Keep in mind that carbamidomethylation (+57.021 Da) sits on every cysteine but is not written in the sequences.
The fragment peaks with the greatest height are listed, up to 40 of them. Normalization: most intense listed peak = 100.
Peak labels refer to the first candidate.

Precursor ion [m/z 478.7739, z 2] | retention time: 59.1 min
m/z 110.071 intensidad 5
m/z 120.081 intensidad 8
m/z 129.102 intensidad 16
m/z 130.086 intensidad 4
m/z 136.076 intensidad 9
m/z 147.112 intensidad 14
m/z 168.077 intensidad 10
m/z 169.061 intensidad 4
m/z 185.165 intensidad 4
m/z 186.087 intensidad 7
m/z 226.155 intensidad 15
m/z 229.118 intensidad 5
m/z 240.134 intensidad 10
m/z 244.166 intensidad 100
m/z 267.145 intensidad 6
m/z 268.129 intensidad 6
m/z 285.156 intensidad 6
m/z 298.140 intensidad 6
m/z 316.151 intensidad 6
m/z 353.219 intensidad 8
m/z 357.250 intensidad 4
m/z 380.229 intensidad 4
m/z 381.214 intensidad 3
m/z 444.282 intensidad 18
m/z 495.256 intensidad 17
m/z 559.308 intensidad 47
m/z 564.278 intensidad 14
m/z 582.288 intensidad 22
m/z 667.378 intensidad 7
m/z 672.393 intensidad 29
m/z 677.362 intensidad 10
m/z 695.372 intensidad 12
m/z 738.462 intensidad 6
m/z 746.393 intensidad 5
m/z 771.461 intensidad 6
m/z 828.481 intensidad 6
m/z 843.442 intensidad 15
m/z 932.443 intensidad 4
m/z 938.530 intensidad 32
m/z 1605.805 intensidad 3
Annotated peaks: 147.112 = y1 +K | 244.166 = y2 +P | 357.250 = y3 +L | 444.282 = y4 +S | 559.308 = y5 +D | 672.393 = y6 +I | 771.461 = y7 +V | 828.481 = y8 +G | 186.087 = b2 +QG | 285.156 = b3 +V | 129.102 = y1-H2O | 130.086 = y1-NH3 | 226.155 = y2-H2O | 168.077 = b2-H2O | 169.061 = b2-NH3 | 267.145 = b3-H2O | 268.129 = b3-NH3 | 380.229 = b4-H2O | 381.214 = b4-NH3 | 495.256 = b5-H2O | 582.288 = b6-H2O | 695.372 = b7-H2O | 229.118 = int(ID) | 298.140 = int(IDS-H2O) | 316.151 = int(IDS)
Sequence: QGVIDSLPK
Chance of being right: 99%
Close rivals: none
Formula: C42H73N11O14
Error: -0.6 ppm
Matched intensity: 73%
Backbone bonds with an ion: 8 of 8

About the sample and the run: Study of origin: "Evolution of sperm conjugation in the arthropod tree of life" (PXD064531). Sample details: organism: Cuerna striata; material: spermatostyles (pooled from several males); extract: SDS-PAGE gel slice, in-gel tryptic digest; fraction: gel slice 3. Protease for the digest: trypsin. Instrument: Orbitrap Fusion Lumos.